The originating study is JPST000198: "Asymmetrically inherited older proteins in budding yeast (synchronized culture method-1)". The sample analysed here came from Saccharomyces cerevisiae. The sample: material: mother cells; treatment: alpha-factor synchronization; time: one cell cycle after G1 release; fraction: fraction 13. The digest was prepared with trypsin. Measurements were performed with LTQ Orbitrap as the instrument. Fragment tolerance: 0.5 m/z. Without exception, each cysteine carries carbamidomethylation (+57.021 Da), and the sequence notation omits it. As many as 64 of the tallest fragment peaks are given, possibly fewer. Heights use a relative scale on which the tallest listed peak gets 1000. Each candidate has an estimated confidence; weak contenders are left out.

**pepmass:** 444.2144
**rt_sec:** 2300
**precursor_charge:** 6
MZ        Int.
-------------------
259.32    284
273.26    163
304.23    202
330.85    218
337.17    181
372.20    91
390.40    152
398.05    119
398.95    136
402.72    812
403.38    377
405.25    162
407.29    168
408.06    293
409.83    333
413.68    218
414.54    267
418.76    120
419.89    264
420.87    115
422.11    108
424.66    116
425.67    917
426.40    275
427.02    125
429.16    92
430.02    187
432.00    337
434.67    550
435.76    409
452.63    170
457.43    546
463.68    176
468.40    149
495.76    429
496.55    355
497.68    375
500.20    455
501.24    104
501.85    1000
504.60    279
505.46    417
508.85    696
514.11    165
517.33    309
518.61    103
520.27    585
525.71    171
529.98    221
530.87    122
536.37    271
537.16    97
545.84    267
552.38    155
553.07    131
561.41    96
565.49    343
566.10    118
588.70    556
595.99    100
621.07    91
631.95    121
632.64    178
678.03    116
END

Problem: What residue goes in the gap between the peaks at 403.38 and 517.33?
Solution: The gap comes to 113.95. The residue that fits is asparagine (N), residue mass 114.04.

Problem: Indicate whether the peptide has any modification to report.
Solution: No reportable modification.

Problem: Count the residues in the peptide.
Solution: Residue count: 22.

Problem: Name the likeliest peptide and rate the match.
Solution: GPRPHDSENIHEQHQMHLNVER
Est. probability: 99%
Runners-up: none in contention

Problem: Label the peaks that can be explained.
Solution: [(304.23, "y2 +ER"), (403.38, "y3 +V"), (517.33, "y4 +N"), (520.27, "y12+++"), (495.76, "b9++"), (621.07, "b11++ +IH"), (457.43, "b12+++ +E")]

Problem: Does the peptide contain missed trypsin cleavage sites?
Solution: None present.

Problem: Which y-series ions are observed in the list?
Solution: y2, y3, y4 and y12.